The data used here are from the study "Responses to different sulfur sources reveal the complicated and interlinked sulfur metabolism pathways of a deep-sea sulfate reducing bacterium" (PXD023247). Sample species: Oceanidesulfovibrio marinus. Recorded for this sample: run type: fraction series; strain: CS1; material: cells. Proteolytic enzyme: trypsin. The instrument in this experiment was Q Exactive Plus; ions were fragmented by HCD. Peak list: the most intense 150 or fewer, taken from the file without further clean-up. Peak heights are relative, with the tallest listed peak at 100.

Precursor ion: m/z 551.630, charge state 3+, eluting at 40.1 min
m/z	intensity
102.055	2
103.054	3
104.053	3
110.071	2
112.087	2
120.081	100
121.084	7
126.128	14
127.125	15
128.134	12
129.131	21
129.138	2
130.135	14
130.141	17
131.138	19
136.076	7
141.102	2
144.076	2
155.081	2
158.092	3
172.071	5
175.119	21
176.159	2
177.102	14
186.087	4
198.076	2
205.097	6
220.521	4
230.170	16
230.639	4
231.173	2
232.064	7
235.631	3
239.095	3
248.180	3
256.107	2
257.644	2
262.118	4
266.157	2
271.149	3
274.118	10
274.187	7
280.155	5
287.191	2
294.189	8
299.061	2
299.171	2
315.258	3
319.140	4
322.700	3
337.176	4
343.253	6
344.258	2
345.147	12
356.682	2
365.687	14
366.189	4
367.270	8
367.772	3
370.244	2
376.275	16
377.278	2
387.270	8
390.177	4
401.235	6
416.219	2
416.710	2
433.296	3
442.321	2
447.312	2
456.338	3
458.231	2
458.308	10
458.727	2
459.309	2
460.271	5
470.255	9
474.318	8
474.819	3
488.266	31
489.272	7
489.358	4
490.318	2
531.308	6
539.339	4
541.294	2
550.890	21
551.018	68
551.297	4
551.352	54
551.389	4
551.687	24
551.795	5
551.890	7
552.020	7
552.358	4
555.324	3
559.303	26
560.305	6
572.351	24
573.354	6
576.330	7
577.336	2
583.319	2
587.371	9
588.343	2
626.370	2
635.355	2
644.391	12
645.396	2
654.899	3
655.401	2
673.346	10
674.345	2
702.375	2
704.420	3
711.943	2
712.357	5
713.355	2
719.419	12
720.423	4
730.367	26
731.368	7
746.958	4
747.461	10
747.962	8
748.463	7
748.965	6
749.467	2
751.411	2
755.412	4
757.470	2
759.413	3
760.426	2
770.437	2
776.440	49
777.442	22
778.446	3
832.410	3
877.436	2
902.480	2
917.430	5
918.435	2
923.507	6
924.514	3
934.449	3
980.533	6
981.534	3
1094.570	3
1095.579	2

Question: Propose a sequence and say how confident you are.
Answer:
- [+229.1629]-GNSANGFGFNALVR (0.99)

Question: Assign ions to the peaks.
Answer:
| m/z | ion |
|---|---|
| 112.09 | imm R-NH3 |
| 120.08 | imm F |
| 121.08 | imm F isotope |
| 126.13 | reporter |
| 127.13 | reporter |
| 128.13 | reporter |
| 129.13 | reporter |
| 129.14 | reporter |
| 130.14 | reporter |
| 130.14 | reporter |
| 131.14 | reporter |
| 144.08 | internal NG-CO |
| 158.09 | y1-NH3 |
| 172.07 | internal NG |
| 175.12 | y1 |
| 177.10 | internal GF-CO |
| 186.09 | internal AN |
| 205.10 | internal GF |
| 230.17 | cleaved tag |
| 231.17 | cleaved tag isotope |
| 262.12 | internal FN |
| 274.19 | y2 |
| 287.19 | b1 |
| 299.17 | internal NAL |
| 319.14 | internal NGF |
| 370.24 | y3-NH3 |
| 387.27 | y3 |
| 390.18 | internal ANGF |
| 401.24 | b2 |
| 458.31 | y4 |
| 459.31 | y4 isotope |
| 460.27 | a3 |
| 470.26 | b3-H2O |
| 488.27 | b3 |
| 489.27 | b3 isotope |
| 531.31 | a4 |
| 541.29 | b4-H2O |
| 555.32 | y5-NH3 |
| 559.30 | b4 |
| 560.31 | b4 isotope |
| 572.35 | y5 |
| 573.35 | y5 isotope |
| 673.35 | b5 |
| 674.35 | b5 isotope |
| 702.38 | a6 |
| 712.36 | b6-H2O |
| 713.36 | b6-H2O isotope |
| 719.42 | y6 |
| 720.42 | y6 isotope |
| 730.37 | b6 |
| 731.37 | b6 isotope |
| 759.41 | y7-NH3 |
| 776.44 | y7 |
| 777.44 | y7 isotope |
| 778.45 | y7 2nd isotope |
| 877.44 | b7 |
| 917.43 | b8-NH3 |
| 918.44 | b8-NH3 isotope |
| 923.51 | y8 |
| 924.51 | y8 isotope |
| 934.45 | b8 |
| 980.53 | y9 |
| 981.53 | y9 isotope |
| 1094.57 | y10 |
| 1095.58 | y10 isotope |

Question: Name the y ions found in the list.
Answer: y1, y2, y3, y4, y5, y6, y7, y8, y9 and y10.

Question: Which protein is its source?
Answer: Porin family protein (DQK91_12955, A0A6P1ZGC4), residues 88 to 101.

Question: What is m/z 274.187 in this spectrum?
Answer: That peak, m/z 274.187, is y2: the last 2 residues (VR), charge 1+.